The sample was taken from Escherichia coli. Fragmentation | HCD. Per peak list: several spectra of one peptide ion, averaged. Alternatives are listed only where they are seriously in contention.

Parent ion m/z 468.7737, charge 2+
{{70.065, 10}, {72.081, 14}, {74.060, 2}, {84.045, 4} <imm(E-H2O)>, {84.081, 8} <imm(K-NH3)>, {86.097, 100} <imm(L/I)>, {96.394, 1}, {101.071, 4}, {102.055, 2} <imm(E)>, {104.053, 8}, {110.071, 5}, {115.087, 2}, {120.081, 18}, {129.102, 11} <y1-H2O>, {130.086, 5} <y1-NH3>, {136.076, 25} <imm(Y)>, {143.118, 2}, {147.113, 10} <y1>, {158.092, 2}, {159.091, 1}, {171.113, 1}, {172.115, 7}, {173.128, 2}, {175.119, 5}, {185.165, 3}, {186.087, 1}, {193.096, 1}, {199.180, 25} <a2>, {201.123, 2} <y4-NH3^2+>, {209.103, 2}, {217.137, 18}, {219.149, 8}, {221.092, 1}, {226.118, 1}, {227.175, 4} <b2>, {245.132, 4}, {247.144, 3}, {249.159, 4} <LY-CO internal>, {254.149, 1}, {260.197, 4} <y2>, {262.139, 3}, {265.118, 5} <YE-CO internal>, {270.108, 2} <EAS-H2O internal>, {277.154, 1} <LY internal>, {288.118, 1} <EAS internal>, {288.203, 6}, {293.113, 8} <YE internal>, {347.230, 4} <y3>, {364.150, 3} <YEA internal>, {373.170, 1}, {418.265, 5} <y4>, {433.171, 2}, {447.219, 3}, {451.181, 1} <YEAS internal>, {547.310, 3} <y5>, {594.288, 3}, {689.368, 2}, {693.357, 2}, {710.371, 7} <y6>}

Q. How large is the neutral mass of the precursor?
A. 935.533 Da. Working: subtract the proton mass 1.00728 from the m/z, then multiply by 2.

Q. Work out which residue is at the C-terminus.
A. K, that is, lysine.

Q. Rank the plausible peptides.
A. LLYEASLK
Confidence: 99%

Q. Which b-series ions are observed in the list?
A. b2.

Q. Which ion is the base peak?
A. Peak at m/z 86.097, assigned imm(L/I): the immonium ion of leucine or isoleucine.